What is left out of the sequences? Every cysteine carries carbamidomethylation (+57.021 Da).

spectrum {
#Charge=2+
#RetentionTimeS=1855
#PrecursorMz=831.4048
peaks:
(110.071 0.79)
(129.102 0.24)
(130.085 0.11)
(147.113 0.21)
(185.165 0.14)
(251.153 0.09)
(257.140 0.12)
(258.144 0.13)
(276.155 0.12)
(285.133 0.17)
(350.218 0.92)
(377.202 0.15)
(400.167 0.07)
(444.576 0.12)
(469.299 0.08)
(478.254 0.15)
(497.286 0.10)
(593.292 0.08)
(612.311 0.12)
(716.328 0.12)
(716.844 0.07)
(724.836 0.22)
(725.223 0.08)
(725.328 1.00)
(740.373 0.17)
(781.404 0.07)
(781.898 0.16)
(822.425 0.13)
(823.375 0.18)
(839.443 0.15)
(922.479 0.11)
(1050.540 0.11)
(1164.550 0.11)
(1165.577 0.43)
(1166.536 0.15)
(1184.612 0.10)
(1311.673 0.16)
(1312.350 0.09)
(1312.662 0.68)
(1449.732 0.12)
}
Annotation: immonium H (110.071), y1-H2O (129.102), y1-NH3 (130.085), y1 (147.113), a2 (185.165), int LH (251.153), int HF-CO (257.140), y2-H2O (258.144), y2 (276.155), int HF (285.133), b3 (350.218), y3 (377.202), y4 (478.254), b4 (497.286), b5 (612.311), y12-H2O++ (716.328), y12++ (725.328), b6 (740.373), b7-NH3 (822.425), y7 (823.375), b7 (839.443), b8-H2O (922.479), b10-H2O (1166.536)
Proposed peptide: VLHFDQVTEN[Deamidated]TTEK
Certainty: high
Mods: deamidation on N10
Monoisotopic mass: 1660.7944 Da
Precursor error: +0.4 ppm
Intensity explained: 67%
Source protein: Serpin B4 (SERPINB4, P48594)
Order not fixed by the main ion series: V1-L2, T8-N10

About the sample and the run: Species sampled: Homo sapiens. Proteins were proteolysed with trypsin. Spectra were acquired by HCD fragmentation.